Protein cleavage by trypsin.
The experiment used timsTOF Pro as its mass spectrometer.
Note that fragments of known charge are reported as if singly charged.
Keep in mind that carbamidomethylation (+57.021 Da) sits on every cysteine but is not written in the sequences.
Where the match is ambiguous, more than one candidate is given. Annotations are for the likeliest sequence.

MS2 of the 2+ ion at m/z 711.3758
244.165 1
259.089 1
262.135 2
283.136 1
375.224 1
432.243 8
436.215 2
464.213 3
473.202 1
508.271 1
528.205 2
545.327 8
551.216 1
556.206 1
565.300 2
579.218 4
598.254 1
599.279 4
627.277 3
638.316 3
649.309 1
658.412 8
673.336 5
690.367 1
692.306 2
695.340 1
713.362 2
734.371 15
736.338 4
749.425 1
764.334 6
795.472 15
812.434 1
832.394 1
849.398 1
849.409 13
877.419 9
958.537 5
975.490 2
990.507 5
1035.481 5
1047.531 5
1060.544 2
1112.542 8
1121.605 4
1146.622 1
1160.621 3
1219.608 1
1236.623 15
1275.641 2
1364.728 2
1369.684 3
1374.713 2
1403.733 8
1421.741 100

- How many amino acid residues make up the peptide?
  Length: 12 residues.

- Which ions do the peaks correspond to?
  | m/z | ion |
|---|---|
| 262.135 | y(2) |
| 375.224 | y(3) |
| 432.243 | y(4) |
| 545.327 | y(5) |
| 658.412 | y(6) |
| 795.472 | y(7) |
| 958.537 | y(8) |
| 1121.605 | y(9) |
| 1236.623 | y(10) |
| 1364.728 | y(11) |
| 464.213 | b(4) |
| 627.277 | b(5) |
| 764.334 | b(6) |
| 877.419 | b(7) |
| 990.507 | b(8) |
| 1047.531 | b(9) |
| 1160.621 | b(10) |
| 1275.641 | b(11) |
| 638.316 | b(11)^2 |
| 1219.608 | y(10)-NH3 |
| 283.136 | b(3)-H2O |
| 599.279 | a(5) |
| 736.338 | a(6) |
| 1421.741 | precursor |
| 579.218 | internal DYYH |

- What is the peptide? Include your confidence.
  GKDYYHILGIDK
Confidence in the match: 0.99